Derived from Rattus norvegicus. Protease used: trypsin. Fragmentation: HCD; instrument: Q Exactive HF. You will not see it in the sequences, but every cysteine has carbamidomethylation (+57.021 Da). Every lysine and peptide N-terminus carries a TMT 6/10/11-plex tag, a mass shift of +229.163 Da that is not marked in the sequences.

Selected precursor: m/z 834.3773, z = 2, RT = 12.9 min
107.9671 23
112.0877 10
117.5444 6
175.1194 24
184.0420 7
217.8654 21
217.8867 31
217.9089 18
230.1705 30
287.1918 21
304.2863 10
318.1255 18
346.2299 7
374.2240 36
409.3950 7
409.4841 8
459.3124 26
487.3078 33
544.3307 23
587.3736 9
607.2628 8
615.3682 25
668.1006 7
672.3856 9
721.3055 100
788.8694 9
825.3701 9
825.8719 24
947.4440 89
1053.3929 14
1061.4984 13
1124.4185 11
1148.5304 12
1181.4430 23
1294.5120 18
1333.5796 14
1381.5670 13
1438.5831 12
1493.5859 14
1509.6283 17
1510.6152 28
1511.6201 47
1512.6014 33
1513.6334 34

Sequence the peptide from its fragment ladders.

The precursor is at m/z 834.3773, its charge is 2+, and its neutral mass is 1666.740 Da.

y series, read from the C-terminus, beginning at water plus a proton (19.018):
y1 175.1194: +156.1016 = R
y? 607.2628: +432.1434 = an open gap
y? 721.3055: +114.0427 = N
y? 1053.3929: +332.0874 = an open gap
y? 1124.4185: +71.0256 = A
y? 1181.4430: +57.0245 = G
y? 1294.5120: +113.0690 = L/I
Whole peptide (MH+) minus the last y ion: 373.24 = a gap that could be G + S, after taking off the terminal +229.16

b series, N-terminal residue first, counted from a proton (1.007):
b1 287.1918: +286.1845 = G with the terminal +229.16
b2 374.2240: +87.0322 = S
b3 487.3078: +113.0838 = L/I
b4 544.3307: +57.0229 = G
b5 615.3682: +71.0375 = A
b6 672.3856: +57.0174 = G
b8 947.4440: +275.0584 = a gap that could be C(+57.02) + D
b9 1061.4984: +114.0544 = N
b10 1148.5304: +87.0320 = S

Given the precursor mass, the b ion at 1148.5304 and the y ion at 175.1194 break bonds that are 345.10 apart: an open gap

From these steps alone: GSLGAG[275.0584]NS[345.10]R. Mass does not tell L from I, so L stands for either.

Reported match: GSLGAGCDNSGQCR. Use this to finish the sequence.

275.0584: C[+57.0215]D, 275.058 by calculation
345.10: GQC[+57.0215], 345.111 by calculation
Whole peptide: calculated 1666.735 Da, measured 1666.740.

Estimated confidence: very high
Assigned peaks: immonium R-NH3 at 112.09; y1 at 175.12; tag ion at 230.17; b1 at 287.19; y2-NH3 at 318.13; a2 at 346.23; b2 at 374.22; a3 at 459.31; b3 at 487.31; b4 at 544.33; a5 at 587.37; y5 at 607.26; b5 at 615.37; b6 at 672.39; y6 at 721.31; precursor-H2O^2 at 825.37; precursor-NH3^2 at 825.87; b8 at 947.44; y9 at 1053.39; b9 at 1061.50; y10 at 1124.42; b10 at 1148.53; y11 at 1181.44; y12 at 1294.51; y13 at 1381.57